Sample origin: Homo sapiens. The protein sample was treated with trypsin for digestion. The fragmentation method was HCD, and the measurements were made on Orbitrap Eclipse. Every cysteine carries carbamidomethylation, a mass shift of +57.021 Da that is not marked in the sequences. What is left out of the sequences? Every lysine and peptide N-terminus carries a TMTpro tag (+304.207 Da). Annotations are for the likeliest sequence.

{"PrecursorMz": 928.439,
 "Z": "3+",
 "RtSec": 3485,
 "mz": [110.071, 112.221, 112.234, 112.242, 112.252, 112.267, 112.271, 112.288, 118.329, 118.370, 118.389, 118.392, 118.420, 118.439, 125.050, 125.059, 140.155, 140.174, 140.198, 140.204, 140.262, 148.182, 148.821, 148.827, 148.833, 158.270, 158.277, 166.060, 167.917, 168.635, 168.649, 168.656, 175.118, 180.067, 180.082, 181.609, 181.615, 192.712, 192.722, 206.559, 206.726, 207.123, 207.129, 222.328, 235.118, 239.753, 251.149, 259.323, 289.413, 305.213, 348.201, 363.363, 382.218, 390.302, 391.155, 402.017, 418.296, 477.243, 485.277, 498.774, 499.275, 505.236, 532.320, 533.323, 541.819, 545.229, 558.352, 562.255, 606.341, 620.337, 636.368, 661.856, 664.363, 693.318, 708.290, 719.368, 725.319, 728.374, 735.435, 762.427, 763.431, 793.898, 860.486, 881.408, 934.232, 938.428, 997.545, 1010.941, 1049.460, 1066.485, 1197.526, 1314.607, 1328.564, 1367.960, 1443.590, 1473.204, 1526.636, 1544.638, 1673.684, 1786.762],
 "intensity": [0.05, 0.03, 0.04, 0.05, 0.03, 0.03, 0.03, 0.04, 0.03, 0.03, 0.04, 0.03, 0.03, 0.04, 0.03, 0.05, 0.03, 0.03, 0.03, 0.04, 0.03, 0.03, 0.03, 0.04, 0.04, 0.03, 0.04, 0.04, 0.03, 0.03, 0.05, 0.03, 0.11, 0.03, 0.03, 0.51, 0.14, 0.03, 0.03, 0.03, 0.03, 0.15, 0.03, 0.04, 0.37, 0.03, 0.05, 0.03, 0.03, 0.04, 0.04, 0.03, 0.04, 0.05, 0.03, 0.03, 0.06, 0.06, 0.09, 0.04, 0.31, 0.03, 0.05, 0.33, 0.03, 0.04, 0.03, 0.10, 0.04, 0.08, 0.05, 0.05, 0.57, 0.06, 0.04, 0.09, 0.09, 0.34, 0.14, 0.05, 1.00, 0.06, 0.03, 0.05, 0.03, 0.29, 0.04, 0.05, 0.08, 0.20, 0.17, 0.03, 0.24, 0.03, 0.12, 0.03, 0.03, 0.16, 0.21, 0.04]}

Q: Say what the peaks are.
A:
175.118	y1
505.236	y5
562.255	y6
725.319	y7
881.408	y9
938.428	y10
1066.485	y11
1197.526	y12
1328.564	y13
1443.590	y14
1544.638	y15
1673.684	y16
1786.762	y17
1010.941	y19(2+)
418.296	b1
533.323	b2
664.363	b3
763.431	b4
860.486	b5
997.545	b6
499.275	b6(2+)
620.337	b8(2+)
728.374	b10(2+)
793.898	b11(2+)
545.229	y6-NH3
708.290	y7-NH3
1049.460	y11-NH3
1526.636	y15-H2O
661.856	b9-H2O(2+)
719.368	b10-H2O(2+)
390.302	a1
636.368	a3
735.435	a4
207.123	int(PH-CO)
235.118	int(PH)
251.149	int(HL)
348.201	int(PHL)
477.243	int(PHLE)
693.318	int(PHLETD)
110.071	Imm-H
305.213	whole tag

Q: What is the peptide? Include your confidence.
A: LDMVPHLETDMMQGGVYGSGGER
Conf.: very strong

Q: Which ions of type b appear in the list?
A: b1, b2, b3, b4, b5, b6, b8, b10 and b11.

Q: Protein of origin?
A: A-kinase anchor protein 8-like (AKAP8L, Q9ULX6), residues 99 to 121.